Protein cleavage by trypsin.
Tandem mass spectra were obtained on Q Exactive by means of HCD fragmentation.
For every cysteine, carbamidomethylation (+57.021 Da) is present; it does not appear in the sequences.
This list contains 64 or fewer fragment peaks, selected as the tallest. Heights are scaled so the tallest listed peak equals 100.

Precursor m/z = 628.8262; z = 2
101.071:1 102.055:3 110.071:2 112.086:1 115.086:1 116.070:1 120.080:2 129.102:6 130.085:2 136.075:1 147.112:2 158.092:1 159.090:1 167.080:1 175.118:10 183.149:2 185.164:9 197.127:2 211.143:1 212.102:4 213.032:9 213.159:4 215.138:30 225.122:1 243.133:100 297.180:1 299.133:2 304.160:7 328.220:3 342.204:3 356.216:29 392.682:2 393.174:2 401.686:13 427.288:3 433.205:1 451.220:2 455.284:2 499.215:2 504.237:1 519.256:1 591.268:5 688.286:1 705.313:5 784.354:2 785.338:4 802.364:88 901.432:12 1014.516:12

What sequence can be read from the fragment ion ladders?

Neutral mass 1255.638 Da (precursor m/z 628.8262, 2+).

Series: y; read from: C-terminus; start: water plus a proton (19.018):
y1 175.118: +156.100 = R
y2 304.160: +129.042 = E
y3 433.205: +129.045 = E
y4 504.237: +71.032 = A
y5 591.268: +87.031 = S
y6 705.313: +114.045 = N
y7 802.364: +97.051 = P
y8 901.432: +99.068 = V
y9 1014.516: +113.084 = L/I
Mass difference, last y ion to MH+: 242.13 = a mass that would fit E + L/I, or K + N

b series, reading in from the N-terminus, initial value a proton (1.007):
b2 243.133: +242.126 = a mass that would fit E + L/I, or K + N
b3 356.216: +113.083 = L/I
b4 455.284: +99.068 = V

The steps fix {242.126}LVPNSAEER, where a mass stands for residues that they leave open. L is written for L/I.

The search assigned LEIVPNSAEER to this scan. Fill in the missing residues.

242.126: LE, 242.127 by calculation
The peptide's calculated mass is 1255.641 Da.

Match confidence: high, 99%
Peaks accounted for:
102.06 Imm-E
112.09 Imm-R-NH3
158.09 y1-NH3
175.12 y1
185.16 IV-CO internal
197.13 VP internal
212.10 PN internal
213.16 IV internal
215.14 a2
225.12 b2-H2O
243.13 b2
299.13 PNS internal
304.16 y2
328.22 a3
342.20 EIV internal
356.22 b3
392.68 y7-H2O²⁺
393.17 y7-NH3²⁺
401.69 y7²⁺
427.29 a4
433.21 y3
451.22 y8²⁺
455.28 b4
499.22 PNSAE internal
504.24 y4
591.27 y5
688.29 y6-NH3
705.31 y6
784.35 y7-H2O
785.34 y7-NH3
802.36 y7
901.43 y8
1014.52 y9